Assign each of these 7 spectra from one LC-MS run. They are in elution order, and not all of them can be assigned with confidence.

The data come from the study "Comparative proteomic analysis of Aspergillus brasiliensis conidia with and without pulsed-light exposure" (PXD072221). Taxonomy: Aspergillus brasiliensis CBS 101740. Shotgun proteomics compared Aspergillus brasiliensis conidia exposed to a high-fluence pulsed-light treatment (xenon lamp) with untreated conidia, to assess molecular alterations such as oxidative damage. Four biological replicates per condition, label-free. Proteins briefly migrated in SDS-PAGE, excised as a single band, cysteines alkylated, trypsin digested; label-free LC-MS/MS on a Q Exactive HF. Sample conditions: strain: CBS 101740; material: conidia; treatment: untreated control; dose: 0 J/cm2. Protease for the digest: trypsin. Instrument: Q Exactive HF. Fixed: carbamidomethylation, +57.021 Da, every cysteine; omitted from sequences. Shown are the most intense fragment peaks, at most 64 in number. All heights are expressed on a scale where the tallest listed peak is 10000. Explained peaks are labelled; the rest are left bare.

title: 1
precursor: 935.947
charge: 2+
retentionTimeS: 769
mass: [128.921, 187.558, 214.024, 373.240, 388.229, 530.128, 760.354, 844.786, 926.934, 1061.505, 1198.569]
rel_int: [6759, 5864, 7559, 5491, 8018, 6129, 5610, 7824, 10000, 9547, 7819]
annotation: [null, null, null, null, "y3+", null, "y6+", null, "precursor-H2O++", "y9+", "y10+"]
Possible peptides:
1) LADSGTQHTTVEQDNVR [probable, 90%]

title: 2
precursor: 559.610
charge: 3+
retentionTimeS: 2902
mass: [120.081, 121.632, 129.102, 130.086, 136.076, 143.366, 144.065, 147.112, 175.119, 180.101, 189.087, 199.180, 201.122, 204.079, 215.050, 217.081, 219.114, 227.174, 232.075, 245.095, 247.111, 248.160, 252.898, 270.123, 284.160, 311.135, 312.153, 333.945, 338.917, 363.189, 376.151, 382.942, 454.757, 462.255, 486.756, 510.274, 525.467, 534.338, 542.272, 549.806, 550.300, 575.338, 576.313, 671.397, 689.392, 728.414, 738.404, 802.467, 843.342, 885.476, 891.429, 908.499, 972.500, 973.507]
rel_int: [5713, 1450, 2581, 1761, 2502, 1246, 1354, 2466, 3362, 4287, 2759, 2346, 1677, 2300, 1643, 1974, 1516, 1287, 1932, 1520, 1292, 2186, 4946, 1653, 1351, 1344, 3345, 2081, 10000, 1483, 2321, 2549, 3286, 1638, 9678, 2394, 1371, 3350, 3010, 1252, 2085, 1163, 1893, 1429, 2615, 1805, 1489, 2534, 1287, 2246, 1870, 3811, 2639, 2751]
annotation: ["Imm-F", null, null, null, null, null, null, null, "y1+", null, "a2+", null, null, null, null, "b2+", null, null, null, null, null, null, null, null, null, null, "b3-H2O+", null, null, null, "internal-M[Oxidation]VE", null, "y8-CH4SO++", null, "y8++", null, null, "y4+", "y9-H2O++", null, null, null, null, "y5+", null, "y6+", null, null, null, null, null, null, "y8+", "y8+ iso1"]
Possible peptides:
1) DTLM[Oxidation]VEPM[Oxidation]GHFVIR [probable, 90%]

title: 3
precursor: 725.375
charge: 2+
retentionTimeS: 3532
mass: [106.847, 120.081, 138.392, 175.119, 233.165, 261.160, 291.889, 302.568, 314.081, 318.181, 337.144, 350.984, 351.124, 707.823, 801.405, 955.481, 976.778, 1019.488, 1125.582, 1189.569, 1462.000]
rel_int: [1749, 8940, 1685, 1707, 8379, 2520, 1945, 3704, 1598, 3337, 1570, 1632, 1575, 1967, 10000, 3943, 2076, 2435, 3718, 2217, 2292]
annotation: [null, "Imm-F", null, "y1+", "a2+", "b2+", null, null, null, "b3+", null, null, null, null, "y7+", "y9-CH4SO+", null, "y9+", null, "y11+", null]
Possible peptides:
1) FIGLAM[Oxidation]PTDLAER [probable, 90%]

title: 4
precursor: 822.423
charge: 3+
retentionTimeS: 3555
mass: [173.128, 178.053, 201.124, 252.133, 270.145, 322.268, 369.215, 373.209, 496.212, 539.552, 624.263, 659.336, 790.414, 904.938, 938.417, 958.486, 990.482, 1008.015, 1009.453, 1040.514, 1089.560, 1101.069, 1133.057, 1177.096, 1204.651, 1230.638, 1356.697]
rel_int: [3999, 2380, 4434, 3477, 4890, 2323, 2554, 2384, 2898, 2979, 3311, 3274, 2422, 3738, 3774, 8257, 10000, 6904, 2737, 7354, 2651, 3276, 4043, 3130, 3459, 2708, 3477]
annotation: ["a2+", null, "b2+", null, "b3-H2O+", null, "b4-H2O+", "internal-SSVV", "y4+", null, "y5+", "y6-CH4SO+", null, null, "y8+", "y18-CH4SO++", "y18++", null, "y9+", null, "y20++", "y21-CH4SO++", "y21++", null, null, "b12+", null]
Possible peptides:
1) LSSVVTADVSRDILASQVQDM[Oxidation]SK [probable, 90%]

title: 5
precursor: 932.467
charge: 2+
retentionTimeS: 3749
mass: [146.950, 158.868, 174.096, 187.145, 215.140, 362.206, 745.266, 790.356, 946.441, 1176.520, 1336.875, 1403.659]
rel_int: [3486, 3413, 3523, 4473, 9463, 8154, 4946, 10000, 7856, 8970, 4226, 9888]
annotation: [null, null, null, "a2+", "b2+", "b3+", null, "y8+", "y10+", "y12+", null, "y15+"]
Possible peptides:
1) TLFVGGITEGVGGDEGVEK [probable, 90%]

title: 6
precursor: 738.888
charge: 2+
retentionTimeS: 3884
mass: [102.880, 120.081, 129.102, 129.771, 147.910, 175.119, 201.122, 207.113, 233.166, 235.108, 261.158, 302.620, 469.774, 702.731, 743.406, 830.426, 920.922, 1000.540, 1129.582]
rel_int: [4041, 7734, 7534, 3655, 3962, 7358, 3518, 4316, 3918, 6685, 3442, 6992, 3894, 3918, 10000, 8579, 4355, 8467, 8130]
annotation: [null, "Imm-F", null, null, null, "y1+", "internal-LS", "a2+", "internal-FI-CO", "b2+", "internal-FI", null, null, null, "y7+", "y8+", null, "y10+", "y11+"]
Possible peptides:
1) SFIEGLSGPEALTR [probable, 90%]

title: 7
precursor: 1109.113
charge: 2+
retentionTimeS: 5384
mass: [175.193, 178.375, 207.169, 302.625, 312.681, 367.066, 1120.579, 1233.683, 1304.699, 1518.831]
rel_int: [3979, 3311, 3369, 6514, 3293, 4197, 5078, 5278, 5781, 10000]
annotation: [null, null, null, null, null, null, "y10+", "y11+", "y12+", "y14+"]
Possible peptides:
1) TGNVDLVTLALNLYTQGISPK [uncertain, 60%]